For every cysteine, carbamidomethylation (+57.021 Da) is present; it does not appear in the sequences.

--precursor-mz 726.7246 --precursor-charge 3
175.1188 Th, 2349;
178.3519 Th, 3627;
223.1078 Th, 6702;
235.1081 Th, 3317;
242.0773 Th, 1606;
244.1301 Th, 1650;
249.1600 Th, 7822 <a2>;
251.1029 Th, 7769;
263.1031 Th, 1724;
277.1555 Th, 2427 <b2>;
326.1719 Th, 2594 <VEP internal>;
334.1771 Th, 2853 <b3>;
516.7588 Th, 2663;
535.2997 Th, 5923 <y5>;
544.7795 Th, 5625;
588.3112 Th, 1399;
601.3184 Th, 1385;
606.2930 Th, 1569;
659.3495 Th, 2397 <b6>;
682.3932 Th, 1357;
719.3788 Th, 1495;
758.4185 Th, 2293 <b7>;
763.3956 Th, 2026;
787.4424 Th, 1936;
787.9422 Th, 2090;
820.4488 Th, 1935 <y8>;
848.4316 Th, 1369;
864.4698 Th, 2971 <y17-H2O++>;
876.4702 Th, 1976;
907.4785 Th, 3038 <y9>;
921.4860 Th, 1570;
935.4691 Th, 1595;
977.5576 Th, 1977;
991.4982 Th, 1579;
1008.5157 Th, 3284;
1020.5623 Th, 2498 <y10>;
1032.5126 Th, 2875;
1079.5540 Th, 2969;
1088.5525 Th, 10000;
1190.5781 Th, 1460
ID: LYGVEPVESAILSGGK(carb)PGPHK
Estimated confidence: toss-up
Precursor neutral mass: 2177.152 Da

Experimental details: Source organism: Arabidopsis thaliana. Sample conditions: material: whole seedlings; time: 11 days old. Digestion: trypsin. The spectra come from Orbitrap Fusion Lumos, and fragmentation was by HCD.